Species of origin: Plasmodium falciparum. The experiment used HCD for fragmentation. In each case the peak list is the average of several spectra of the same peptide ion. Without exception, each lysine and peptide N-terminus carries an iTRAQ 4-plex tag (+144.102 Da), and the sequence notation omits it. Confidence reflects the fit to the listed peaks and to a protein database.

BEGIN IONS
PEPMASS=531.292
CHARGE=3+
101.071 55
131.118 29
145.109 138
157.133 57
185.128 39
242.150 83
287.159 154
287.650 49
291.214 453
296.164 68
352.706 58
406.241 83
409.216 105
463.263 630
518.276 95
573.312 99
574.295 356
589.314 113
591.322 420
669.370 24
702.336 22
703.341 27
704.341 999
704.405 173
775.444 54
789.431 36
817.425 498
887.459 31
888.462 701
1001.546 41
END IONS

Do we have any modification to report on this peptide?
The answer is no.

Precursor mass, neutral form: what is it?
Using (m/z − 1.00728) × 3, the mass is 1590.854 Da.

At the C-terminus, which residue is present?
K, that is, lysine.

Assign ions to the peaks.
291.21 → y1
406.24 → y2
463.26 → y3
591.32 → y4
296.16 → y4^2+
704.41 → y5
352.71 → y5^2+
775.44 → y6
518.28 → b3
589.31 → b4
704.34 → b5
817.43 → b6
888.46 → b7
1001.55 → b8
573.31 → y4-H2O
574.30 → y4-NH3
287.16 → y4-H2O^2+
287.65 → y4-NH3^2+
789.43 → a6
157.13 → IA-CO internal
185.13 → IA internal
242.15 → IQ internal
101.07 → imm. Q
145.11 → cleaved tag

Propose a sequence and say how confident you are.
LMEADIAIQGDK (confidence 99%)

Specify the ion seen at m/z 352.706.
The signal at m/z 352.706 corresponds to y5^2+, namely the last 5 residues (IQGDK), charge 2+.